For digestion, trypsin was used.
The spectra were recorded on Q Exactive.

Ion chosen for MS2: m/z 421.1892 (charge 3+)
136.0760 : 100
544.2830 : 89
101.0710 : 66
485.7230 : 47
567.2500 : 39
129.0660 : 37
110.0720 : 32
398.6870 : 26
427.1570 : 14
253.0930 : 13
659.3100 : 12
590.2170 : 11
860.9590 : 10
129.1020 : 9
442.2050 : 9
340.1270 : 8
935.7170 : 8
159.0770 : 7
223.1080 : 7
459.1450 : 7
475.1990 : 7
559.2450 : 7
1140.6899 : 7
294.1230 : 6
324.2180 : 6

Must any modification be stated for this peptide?
Nope.

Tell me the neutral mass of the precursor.
Multiplying (m/z − 1.00728) by 3 gives a neutral mass of 1260.546 Da.

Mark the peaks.
mz,ion
544.2830,y5
659.3100,y6 +D
398.6870,y7^2 +H
442.2050,y8^2 +S
485.7230,y9^2 +S
567.2500,y10^2 +Y
129.0660,b2 +GA
101.0710,a2
253.0930,int(HD)
340.1270,int(SHD)
427.1570,int(SSHD)
110.0720,H immonium
136.0760,Y immonium

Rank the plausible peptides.
GAYSSHDPQGSR (high, 99%)